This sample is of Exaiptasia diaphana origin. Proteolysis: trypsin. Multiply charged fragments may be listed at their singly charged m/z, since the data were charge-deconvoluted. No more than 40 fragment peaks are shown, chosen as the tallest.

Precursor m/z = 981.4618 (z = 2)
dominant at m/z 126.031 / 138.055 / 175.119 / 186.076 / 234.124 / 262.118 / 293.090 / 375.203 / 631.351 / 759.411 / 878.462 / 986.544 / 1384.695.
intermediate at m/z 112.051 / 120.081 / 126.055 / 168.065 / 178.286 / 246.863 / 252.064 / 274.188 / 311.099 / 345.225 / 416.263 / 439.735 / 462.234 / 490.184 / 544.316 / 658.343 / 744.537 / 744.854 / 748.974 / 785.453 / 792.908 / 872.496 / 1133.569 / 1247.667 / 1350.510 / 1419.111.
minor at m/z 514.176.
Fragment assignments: 120.081 (Imm-F), 175.119 (y1), 234.124 (a2), 262.118 (b2), 274.188 (y2), 345.225 (y3), 375.203 (b3), 416.263 (y4), 462.234 (b4), 544.316 (y5), 631.351 (y6), 658.343 (y12-H3PO4(2+)), 759.411 (y7), 872.496 (y8), 986.544 (y9), 1133.569 (y10)
Candidates, best first:
#1 NFLSSS(ph)LM(ox)NLQSQAAVR [toss-up]
#2 NFLSS(ph)SLM(ox)NLQSQAAVR [toss-up]
These differ only in where the modification sits.
Protein: Major facilitator superfamily domain-containing protein 12-like (A0A913YMJ6) | Protein positions: 602-618 | Measured neutral mass: 1960.909 Da